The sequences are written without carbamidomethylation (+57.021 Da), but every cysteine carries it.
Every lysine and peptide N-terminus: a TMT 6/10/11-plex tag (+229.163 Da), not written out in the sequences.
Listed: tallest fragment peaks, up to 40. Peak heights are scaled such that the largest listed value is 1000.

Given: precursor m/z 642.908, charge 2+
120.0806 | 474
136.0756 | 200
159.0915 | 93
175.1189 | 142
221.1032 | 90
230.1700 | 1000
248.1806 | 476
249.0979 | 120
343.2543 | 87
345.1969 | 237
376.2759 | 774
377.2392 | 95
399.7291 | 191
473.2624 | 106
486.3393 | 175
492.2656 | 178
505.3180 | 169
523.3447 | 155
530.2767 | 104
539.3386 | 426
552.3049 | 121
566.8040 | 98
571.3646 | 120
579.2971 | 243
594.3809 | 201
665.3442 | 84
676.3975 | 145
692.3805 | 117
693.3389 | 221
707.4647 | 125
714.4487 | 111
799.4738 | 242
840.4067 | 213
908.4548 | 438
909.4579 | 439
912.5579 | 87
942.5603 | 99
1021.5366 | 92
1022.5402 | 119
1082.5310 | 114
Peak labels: 175.1189 is y1; 230.1700 is intact tag; 343.2543 is b1; 486.3393 is y4; 571.3646 is b3; 714.4487 is y6; 799.4738 is b5; 912.5579 is b6; 942.5603 is y8
Peptide call: ILDLDLVVR
Certainty: 0.90
Runners-up: none found
Chemical formula: C56[13C]4H106N13[15N]O16
Calculated mass: 1283.8016 Da
Cleavages seen: 5 of 8
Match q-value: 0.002
Precursor neutral mass: 1283.801 Da
Order taken from the database: L2-D3, L4-D5

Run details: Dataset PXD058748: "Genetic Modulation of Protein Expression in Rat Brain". Organism of origin: Rattus norvegicus. Conditions of this sample: material: whole brain. Digestion enzyme: trypsin. Which instrument and fragmentation? Orbitrap Fusion and HCD.